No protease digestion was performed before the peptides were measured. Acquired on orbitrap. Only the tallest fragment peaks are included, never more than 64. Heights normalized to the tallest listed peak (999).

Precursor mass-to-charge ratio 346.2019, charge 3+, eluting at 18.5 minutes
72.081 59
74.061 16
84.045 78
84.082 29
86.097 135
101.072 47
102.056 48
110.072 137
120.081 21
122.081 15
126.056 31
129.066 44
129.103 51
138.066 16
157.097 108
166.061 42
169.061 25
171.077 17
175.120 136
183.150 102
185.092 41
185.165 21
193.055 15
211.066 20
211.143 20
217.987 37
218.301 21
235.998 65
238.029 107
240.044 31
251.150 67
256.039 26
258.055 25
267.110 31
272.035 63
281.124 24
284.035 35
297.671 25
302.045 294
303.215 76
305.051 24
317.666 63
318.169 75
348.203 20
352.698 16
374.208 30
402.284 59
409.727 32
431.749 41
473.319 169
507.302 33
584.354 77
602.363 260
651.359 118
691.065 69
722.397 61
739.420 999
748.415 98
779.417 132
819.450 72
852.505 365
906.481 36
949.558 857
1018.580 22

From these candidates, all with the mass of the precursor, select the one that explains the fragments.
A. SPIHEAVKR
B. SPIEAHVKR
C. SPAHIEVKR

(A)
Matches among the b and y ions: 10 for A, 8 for B and 7 for C.

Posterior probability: 0.99
Peak annotations: y1 at 175.120, y2 at 303.215, y3 at 402.284, y4 at 473.319, y5 at 602.363, y6 at 739.420, y7 at 852.505, y8 at 949.558, b2 at 185.092, b8++ at 431.749, y5-H2O at 584.354, y6-NH3 at 722.397, a2 at 157.097, internal PI-CO at 183.150, internal PI at 211.143, internal IH at 251.150, internal HE at 267.110, internal PIH at 348.203, V immonium at 72.081, E-H2O immonium at 84.045, K-NH3 immonium at 84.082, L/I immonium at 86.097, E immonium at 102.056, H immonium at 110.072